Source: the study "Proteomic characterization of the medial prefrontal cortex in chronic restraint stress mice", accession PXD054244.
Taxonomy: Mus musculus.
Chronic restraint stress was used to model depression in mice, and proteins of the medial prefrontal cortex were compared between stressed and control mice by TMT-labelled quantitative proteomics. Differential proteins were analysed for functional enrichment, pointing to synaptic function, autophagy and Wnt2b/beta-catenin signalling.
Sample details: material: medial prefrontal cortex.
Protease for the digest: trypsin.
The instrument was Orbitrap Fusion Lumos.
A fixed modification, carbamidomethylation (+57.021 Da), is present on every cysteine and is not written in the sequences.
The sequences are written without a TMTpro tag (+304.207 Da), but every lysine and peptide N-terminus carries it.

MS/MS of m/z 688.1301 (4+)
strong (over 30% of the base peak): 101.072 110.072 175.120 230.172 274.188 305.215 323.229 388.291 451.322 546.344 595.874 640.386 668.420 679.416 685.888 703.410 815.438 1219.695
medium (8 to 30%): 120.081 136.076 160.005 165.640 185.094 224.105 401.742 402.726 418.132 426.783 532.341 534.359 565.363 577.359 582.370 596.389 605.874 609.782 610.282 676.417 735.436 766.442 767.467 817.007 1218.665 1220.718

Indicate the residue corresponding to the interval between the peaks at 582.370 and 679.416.
Measured gap 97.046 versus residue mass 97.053: a match to proline (P).

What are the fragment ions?
y1 = 451.322 | y2 = 582.370 | y3 = 679.416 | y4 = 766.442 | b5++ = 577.359 | b6++ = 605.874 | b7++ = 685.888 | b9++ = 815.438 | whole tag = 305.215

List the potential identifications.
  KLDSTGCVCPSGLSPMK 0.99